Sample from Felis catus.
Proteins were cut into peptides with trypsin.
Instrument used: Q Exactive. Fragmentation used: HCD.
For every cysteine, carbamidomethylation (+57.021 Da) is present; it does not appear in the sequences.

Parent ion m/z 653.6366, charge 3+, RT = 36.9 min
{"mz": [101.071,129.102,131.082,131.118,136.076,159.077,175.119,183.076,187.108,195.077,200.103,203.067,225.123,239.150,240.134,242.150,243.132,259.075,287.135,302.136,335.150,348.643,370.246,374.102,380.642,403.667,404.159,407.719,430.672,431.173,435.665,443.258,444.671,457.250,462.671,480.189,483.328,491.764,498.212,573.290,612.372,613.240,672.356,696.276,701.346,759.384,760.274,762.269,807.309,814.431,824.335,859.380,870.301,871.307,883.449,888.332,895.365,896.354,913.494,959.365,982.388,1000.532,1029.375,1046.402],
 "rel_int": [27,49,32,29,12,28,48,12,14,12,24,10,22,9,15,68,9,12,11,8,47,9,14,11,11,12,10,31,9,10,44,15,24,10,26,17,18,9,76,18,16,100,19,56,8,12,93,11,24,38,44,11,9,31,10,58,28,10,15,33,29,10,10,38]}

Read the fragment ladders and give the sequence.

In neutral form, the 3+ precursor at m/z 653.6366 has a mass of 1957.888 Da.

y series, reading in from the C-terminus, initial value water plus a proton (19.018):
y1 175.119: +156.101 = R
y2 335.150: +160.031 = C(+57.02)
y3 498.212: +163.062 = Y
y4 613.240: +115.028 = D
y5 760.274: +147.034 = M(+15.99)
y6 888.332: +128.058 = Q
y7 959.365: +71.033 = A
y8 1046.402: +87.037 = S
From the last y ion to the whole peptide (MH+): 912.49 = a gap that this step does not resolve

Start at 1.007 (a proton) and follow the b series from the N-terminus:
b2 242.150: +241.143 = maybe L/I + Q; order not shown
b3 370.246: +128.096 = K
b4 483.328: +113.082 = L/I
b5 612.372: +129.044 = E
b7 814.431: +202.059 = maybe A + M, or D + S; order not shown
b8 913.494: +99.063 = V
b9 1000.532: +87.038 = S

What the steps support is [241.143 Da]KLE[202.059 Da]VSAQM[Oxidation]DYCR; they leave the rest open. I and L are not distinguished.

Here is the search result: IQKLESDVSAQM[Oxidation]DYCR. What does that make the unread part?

Gap 241.143 -> IQ (241.143)
Gap 202.059 -> SD (202.059)
Whole peptide: calculated 1957.887 Da, measured 1957.888.

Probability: 99%
Explained peaks: 101.071 (immonium Q) | 131.082 (int. SA-CO) | 136.076 (immonium Y) | 159.077 (int. SA) | 175.119 (y1) | 187.108 (int. VS) | 200.103 (int. AQ) | 203.067 (int. SD) | 225.123 (b2-NH3) | 242.150 (b2) | 243.132 (int. LE) | 287.135 (int. SAQ) | 302.136 (int. SDV) | 335.150 (y2) | 348.643 (y5-CH4SO++) | 370.246 (b3) | 380.642 (y5++) | 407.719 (b7++) | 435.665 (y6-H2O++) | 444.671 (y6++) | 457.250 (b8++) | 480.189 (y7++) | 483.328 (b4) | 491.764 (b9-H2O++) | 498.212 (y3) | 612.372 (b5) | 613.240 (y4) | 696.276 (y5-CH4SO) | 760.274 (y5) | 814.431 (b7) | 824.335 (y6-CH4SO) | 859.380 (y14++) | 871.307 (y6-NH3) | 888.332 (y6) | 913.494 (b8) | 959.365 (y7) | 1000.532 (b9) | 1029.375 (y8-NH3) | 1046.402 (y8)